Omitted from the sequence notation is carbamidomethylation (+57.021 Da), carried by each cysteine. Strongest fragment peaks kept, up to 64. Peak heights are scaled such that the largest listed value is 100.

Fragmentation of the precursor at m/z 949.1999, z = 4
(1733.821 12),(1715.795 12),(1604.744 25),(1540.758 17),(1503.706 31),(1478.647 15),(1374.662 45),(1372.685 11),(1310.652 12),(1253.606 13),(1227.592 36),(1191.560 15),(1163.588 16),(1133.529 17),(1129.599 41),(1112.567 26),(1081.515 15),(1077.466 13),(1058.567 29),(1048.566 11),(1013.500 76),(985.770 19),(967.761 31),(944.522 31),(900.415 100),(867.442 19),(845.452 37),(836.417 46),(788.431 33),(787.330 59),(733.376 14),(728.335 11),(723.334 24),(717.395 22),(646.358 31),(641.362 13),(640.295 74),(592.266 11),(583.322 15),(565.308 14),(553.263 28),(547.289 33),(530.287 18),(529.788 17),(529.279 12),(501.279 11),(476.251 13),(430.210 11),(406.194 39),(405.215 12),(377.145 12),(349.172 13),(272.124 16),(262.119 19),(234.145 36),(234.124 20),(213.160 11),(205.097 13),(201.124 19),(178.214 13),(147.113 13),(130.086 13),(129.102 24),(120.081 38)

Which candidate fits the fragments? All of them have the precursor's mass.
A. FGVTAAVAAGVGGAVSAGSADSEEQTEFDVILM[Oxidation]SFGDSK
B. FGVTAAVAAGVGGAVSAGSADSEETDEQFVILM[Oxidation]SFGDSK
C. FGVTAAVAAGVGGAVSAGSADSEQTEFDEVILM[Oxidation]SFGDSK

Answer: A
b and y ions matched: 25 for A, 22 for B and 23 for C.

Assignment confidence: 0.99
Assignments:
  900.415 y8
  1013.500 y9
  640.295 y6
  787.330 y7
  836.417 y8-CH4SO
  1374.662 y12
  1129.599 b14
  406.194 y4
  120.081 imm. F
  845.452 b10
  234.145 y2
  1227.592 y11
  788.431 b9
  547.289 b6
  646.358 b7
  1503.706 y13
  944.522 b11
  1058.567 b13
  553.263 y5
  1112.567 y10
  1604.744 y14
  723.334 y7-CH4SO
  129.102 y1-H2O
  717.395 b8
  201.124 int VT
  1540.758 y14-CH4SO
  1163.588 y11-CH4SO
  349.172 y3
  130.086 y1-NH3
  205.097 b2
  147.113 y1
  476.251 b5
  1310.652 y12-CH4SO
  405.215 b4
  529.279 b6-H2O
  1715.795 y15-NH3
  1048.566 y10-CH4SO
  213.160 int VI